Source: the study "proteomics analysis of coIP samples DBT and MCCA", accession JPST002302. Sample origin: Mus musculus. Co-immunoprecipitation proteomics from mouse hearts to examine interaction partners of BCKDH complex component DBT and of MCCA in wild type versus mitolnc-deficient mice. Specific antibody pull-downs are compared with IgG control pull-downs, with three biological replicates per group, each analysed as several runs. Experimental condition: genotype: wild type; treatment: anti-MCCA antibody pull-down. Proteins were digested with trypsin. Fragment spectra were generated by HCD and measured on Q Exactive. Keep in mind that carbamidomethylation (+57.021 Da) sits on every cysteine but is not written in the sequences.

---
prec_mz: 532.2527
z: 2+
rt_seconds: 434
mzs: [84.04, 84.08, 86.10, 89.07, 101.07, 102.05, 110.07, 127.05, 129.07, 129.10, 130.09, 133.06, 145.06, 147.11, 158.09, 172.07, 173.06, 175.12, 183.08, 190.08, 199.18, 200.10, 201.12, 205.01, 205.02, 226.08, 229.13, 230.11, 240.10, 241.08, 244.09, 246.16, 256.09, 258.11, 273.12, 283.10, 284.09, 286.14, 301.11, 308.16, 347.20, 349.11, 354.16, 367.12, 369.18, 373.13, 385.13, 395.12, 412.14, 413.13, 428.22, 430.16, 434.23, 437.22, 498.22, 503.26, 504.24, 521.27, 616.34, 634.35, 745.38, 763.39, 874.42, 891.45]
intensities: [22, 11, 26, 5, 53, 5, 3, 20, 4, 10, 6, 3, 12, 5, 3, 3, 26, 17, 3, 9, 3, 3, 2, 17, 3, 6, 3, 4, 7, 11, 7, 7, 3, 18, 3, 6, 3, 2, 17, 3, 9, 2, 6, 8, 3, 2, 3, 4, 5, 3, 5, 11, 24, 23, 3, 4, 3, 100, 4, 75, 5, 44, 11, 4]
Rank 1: GDQELSSTAR
Conf.: confident, 99%
Chemical formula: C41H70N14O19
Calculated monoisotopic mass: 1062.4942 Da
Intensity explained: 77%
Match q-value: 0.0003
Precursor neutral mass: 1062.491 Da
Fragment matches: 84.04 (imm(E-H2O)); 86.10 (imm(L/I)); 101.07 (imm(Q)); 102.05 (imm(E)); 145.06 (a2+); 158.09 (y1-NH3+); 173.06 (b2+); 175.12 (y1+); 201.12 (LS internal); 229.13 (y2-NH3+); 230.11 (QE-CO internal); 240.10 (QE-H2O internal); 244.09 (DQ internal); 246.16 (y2+); 258.11 (QE internal); 273.12 (a3+); 283.10 (b3-H2O+); 284.09 (b3-NH3+); 301.11 (b3+); 347.20 (y3+); 373.13 (DQE internal); 412.14 (b4-H2O+); 413.13 (b4-NH3+); 430.16 (b4+); 434.23 (y4+); 437.22 (y8-H2O++); 503.26 (y5-H2O+); 504.24 (y5-NH3+); 521.27 (y5+); 616.34 (y6-H2O+); 634.35 (y6+); 745.38 (y7-H2O+); 763.39 (y7+); 874.42 (y8-NH3+); 891.45 (y8+)